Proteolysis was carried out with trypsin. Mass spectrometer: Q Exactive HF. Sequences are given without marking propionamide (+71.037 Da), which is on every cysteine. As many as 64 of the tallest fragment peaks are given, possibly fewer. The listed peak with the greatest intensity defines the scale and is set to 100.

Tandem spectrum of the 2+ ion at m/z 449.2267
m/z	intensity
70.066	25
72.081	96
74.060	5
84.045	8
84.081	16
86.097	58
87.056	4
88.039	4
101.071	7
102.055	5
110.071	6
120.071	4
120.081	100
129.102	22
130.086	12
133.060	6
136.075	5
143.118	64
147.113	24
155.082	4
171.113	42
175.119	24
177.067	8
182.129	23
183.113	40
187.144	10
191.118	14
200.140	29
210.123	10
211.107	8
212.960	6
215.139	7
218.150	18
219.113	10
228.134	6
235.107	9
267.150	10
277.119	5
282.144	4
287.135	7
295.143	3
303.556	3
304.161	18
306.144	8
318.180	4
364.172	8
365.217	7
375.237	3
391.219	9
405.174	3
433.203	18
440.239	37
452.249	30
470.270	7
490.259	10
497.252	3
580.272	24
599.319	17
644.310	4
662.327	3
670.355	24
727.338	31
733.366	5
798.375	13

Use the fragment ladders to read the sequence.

Given a precursor m/z of 449.2267 and a charge of 2+, the neutral mass equals 896.439 Da.

y series, C-terminal end first, starting from the mass of water plus a proton (19.018):
y1 175.119: +156.101 = R
y2 304.161: +129.042 = E
y3 433.203: +129.042 = E
y4 580.272: +147.069 = F
y5 727.338: +147.066 = F
y6 798.375: +71.037 = A
From the last y ion to the whole peptide (MH+): 99.07 = V

b series, read from the N-terminus, starting from a proton (1.007):
b2 171.113: +170.106 = possibly A + V, or G + L/I
b3 318.180: +147.067 = F

The matching peptide is VAFFEER; 896.439 Da is its calculated mass.

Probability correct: 0.99
Peak annotations: y1 at 175.119, y2 at 304.161, y3 at 433.203, y4 at 580.272, y5 at 727.338, y5²⁺ at 364.172, y6 at 798.375, b2 at 171.113, b3 at 318.180, y2-NH3 at 287.135, a2 at 143.118, int AF-CO at 191.118, int AF at 219.113, int FF-CO at 267.150, int FE at 277.119, int FF at 295.143, Imm-V at 72.081, Imm-E-H2O at 84.045, Imm-E at 102.055, Imm-F at 120.081